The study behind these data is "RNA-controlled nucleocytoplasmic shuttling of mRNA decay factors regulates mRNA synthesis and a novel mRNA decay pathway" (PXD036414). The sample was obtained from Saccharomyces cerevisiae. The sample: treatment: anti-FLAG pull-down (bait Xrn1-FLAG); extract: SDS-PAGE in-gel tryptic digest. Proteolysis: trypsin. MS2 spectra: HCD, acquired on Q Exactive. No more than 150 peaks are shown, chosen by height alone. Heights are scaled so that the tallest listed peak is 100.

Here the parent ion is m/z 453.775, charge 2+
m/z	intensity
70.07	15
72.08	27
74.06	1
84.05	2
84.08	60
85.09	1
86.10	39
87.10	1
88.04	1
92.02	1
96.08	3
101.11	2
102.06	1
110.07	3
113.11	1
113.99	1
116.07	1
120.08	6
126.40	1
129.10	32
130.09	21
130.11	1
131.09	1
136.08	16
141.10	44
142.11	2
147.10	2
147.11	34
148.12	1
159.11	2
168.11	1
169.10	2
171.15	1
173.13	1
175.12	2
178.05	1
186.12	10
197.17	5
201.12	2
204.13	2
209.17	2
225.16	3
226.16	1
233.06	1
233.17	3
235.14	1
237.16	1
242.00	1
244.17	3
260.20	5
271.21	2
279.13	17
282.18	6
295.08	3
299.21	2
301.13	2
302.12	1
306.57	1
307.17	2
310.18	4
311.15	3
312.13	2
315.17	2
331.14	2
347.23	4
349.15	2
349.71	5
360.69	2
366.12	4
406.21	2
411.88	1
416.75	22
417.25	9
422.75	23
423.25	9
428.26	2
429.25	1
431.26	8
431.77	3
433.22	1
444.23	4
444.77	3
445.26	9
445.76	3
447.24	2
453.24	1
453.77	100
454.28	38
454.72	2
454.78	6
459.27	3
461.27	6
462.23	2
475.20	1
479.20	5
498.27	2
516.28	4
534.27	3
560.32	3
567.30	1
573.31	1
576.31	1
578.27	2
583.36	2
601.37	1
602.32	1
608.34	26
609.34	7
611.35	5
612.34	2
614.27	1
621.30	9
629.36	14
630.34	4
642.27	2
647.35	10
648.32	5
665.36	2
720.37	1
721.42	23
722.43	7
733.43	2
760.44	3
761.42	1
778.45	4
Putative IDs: {"K[+57.0215]LFNSLK": "70%", "[+57.0215]-KLFNSLK": "20%"}
Protein match: 5'-3' exoribonuclease 1 (XRN1, P22147)
Protein positions: 840-846
Observed mass: 905.535 Da
Peak labels under the best match: immonium K-NH3 (84.08), immonium K-NH3 isotope (85.09), immonium L/I (86.10), immonium L/I isotope (87.10), immonium K (101.11), immonium F (120.08), y1-H2O (129.10), y1-NH3 (130.09), y1-H2O isotope (130.11), y1-NH3 isotope (131.09), y1 (147.11), y1 isotope (148.12), y2 (260.20), a2 (271.21), b2-NH3 (282.18), b2 (299.21), b5-H2O 2+ (315.17), internal FNS-H2O (331.14), y3 (347.23), internal FNS (349.15), b3-H2O (428.26), b3-NH3 (429.25), parent-H2O 2+ (444.77), parent-NH3 2+ (445.26), parent-NH3 2+ isotope (445.76), parent 2+ (453.77), parent 2+ isotope (454.28), parent 2+ 2nd isotope (454.78), y4 (461.27), internal LFNS (462.23), b4 (560.32), y5 (608.34), y5 isotope (609.34), b5 (647.35), y6 (721.42), y6 isotope (722.43), b6 (760.44)